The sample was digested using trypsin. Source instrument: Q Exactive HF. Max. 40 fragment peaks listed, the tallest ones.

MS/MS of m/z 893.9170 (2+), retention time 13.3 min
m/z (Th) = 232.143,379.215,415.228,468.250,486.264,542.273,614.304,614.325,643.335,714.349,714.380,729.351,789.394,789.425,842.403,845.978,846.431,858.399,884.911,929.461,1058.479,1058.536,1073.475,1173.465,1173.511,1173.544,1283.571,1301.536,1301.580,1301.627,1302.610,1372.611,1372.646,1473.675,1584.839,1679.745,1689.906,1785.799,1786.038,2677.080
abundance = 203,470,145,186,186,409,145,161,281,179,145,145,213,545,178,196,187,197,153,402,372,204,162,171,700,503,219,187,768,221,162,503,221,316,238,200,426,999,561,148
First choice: LAETAQDESQATYFGR
Conf.: 99%
Elemental formula: C76H115N21O29
Share of listed intensity explained: 49%
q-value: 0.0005
Neutral mass: 1785.819 Da
Labelled peaks: y11 = 1301.580, y10 = 1173.511, y12 = 1372.611, y3 = 379.215, y4 = 542.273, y8 = 929.461, y9 = 1058.479, y13 = 1473.675, y11-H2O = 1283.571, y2 = 232.143, b8 = 858.399, b5 = 486.264, b5-H2O = 468.250, y6 = 714.349, y7 = 842.403, b10 = 1073.475, p-H2O(2+) = 884.911, b7 = 729.351, b6 = 614.304